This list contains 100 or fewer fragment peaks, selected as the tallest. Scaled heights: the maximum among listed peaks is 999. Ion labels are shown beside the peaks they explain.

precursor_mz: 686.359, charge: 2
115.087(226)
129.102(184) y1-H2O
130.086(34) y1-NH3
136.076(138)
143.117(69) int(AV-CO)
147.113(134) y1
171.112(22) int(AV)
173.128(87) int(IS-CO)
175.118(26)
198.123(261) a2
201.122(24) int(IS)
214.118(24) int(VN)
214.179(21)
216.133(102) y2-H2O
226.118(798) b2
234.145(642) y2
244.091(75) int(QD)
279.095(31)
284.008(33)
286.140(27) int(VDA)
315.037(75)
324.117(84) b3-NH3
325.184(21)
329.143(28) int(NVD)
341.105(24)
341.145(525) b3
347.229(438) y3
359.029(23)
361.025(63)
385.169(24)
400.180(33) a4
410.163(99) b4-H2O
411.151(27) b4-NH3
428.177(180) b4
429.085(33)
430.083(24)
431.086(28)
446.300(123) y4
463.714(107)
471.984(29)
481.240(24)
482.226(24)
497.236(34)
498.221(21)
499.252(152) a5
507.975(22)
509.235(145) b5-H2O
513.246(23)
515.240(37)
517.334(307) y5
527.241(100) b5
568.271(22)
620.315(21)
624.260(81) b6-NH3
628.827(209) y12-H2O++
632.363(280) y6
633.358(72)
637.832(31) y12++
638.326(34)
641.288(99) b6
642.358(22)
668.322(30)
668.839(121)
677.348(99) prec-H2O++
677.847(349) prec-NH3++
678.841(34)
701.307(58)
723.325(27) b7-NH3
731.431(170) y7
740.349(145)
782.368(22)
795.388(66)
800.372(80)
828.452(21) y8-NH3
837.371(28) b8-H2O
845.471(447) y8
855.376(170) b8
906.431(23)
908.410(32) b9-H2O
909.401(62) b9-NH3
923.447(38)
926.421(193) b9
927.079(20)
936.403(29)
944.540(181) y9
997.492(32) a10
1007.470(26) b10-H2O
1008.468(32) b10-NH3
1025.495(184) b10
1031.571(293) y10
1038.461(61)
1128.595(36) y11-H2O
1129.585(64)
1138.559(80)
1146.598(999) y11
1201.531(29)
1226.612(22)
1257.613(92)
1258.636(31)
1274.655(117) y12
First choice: PQDSVNVDAVISK
Chance of being right: 0.99
PTMs: none
Theoretical neutral mass: 1370.7042 Da
Intensity explained: 79%
Cleavages seen: 12 of 12
Source protein: Serine/threonine-protein phosphatase 2A regulatory subunit B'' subunit beta (PPP2R3B, Q9Y5P8)

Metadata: The sample material stems from Homo sapiens. The proteins underwent trypsin digestion. Ions fragmented via HCD.